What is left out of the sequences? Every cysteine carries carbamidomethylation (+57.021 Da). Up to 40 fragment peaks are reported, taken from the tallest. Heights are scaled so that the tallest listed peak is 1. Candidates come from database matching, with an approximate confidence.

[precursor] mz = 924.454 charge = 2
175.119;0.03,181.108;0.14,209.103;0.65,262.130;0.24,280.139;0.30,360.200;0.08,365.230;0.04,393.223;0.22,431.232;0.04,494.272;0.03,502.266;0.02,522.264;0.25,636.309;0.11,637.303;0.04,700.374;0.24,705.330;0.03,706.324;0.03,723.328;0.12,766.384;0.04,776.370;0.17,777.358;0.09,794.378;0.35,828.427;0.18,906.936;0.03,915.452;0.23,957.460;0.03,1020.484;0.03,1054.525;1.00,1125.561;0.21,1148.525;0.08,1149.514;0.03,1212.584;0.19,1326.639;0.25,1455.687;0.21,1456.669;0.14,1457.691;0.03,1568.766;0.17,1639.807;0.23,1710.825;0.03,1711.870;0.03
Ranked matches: {"HAALENSAPEGAPTAAGGAR": "99%"}
Modified residues: none; Chemical formula: C76H122N26O28; Monoisotopic mass: 1846.8922 Da; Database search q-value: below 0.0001; Organism: Amycolatopsis mediterranei; Residues the ladder does not order: G11-A12, P13-T14, G17-A19
Marked peaks:
175.119  y1
181.108  a2
209.103  b2
262.130  b3-H2O
280.139  b3
360.200  y4
365.230  a4
393.223  b4
431.232  y5
494.272  a5
502.266  y6
522.264  b5
636.309  b6
700.374  y8
705.330  b7-H2O
706.324  b7-NH3
723.328  b7
766.384  a8
776.370  b8-H2O
777.358  b8-NH3
794.378  b8
828.427  y10
915.452  p-H2O++
957.460  y11
1020.484  b10
1054.525  y12
1125.561  y13
1148.525  b12
1212.584  y14
1326.639  y15
1455.687  y16
1568.766  y17
1639.807  y18
1710.825  y19

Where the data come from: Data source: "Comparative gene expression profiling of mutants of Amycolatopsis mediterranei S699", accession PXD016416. The sample material stems from Amycolatopsis mediterranei S699. Digestion of the proteins employed trypsin. Source instrument: Q Exactive.